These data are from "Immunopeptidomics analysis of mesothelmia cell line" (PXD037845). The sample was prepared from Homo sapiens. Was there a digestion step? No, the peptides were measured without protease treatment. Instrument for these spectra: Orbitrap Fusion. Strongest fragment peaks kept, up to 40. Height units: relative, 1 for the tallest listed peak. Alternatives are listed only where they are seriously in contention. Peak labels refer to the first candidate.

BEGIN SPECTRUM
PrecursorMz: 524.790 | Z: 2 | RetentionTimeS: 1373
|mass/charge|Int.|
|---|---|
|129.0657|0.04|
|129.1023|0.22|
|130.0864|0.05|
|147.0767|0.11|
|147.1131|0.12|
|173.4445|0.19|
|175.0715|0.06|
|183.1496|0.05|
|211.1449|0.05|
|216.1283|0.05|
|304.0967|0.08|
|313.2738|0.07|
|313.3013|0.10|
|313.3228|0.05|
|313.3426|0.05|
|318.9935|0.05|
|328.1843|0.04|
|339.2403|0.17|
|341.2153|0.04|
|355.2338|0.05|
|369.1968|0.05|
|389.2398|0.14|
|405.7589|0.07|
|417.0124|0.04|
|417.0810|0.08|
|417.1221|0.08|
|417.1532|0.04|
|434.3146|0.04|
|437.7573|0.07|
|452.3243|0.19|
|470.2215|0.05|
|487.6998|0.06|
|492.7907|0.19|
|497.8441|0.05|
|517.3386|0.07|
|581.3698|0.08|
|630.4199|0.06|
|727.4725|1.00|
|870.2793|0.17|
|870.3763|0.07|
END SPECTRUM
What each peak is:
y1	147.1131
y3	389.2398
y4	517.3386
y5	630.4199
y6	727.4725
y7++	437.7573
b2	175.0715
y1-H2O	129.1023
y1-NH3	130.0864
y6-H2O++	355.2338
y7-CH4SO++	405.7589
b3-H2O	304.0967
a2	147.0767
precursor-CH4SO++	492.7907
int PI-CO	183.1496
int PI	211.1449
int PIK	339.2403
int PIKI	452.3243
int PIKIE	581.3698
Assignment: SSM(+15.99)PIKIEK
Conf.: 99%
Close rivals: none close
Intensity explained: 67%
Bond coverage: 6 of 8
Source protein: Zinc finger protein basonuclin-1 (BNC1, Q01954)
Protein positions: 540-548
Taxon: Homo sapiens
Residues whose order the peaks leave open: I7-E8